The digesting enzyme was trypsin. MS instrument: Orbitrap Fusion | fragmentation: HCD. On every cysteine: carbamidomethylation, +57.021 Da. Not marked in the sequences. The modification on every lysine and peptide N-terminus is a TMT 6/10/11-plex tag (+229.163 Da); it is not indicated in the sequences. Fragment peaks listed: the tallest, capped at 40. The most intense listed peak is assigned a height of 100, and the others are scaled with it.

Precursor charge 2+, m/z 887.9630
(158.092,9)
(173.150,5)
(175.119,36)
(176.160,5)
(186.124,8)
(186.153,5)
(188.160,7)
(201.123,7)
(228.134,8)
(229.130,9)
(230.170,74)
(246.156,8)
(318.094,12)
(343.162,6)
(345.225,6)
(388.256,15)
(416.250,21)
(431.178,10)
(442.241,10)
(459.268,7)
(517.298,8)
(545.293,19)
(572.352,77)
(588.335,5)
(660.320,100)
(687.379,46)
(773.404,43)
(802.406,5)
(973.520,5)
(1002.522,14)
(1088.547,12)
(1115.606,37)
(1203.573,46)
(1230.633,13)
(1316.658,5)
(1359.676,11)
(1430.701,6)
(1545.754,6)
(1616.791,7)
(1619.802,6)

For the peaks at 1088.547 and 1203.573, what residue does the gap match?
The match is aspartate (D): gap 115.026, residue mass 115.027.

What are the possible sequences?
WEDILSDDINVAR
How sure: 99%

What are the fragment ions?
175.119 y1; 246.156 y2; 345.225 y3; 459.268 y4; 572.352 y5; 687.379 y6; 802.406 y7; 1002.522 y9; 1115.606 y10; 1230.633 y11; 1359.676 y12; 416.250 b1; 545.293 b2; 660.320 b3; 773.404 b4; 973.520 b6; 1088.547 b7; 1203.573 b8; 1316.658 b9; 1430.701 b10; 158.092 y1-NH3; 229.130 y2-NH3; 442.241 y4-NH3; 388.256 a1; 517.298 a2; 201.123 int LS; 228.134 int IN; 318.094 int SDD; 343.162 int DIN; 431.178 int LSDD; 230.170 whole tag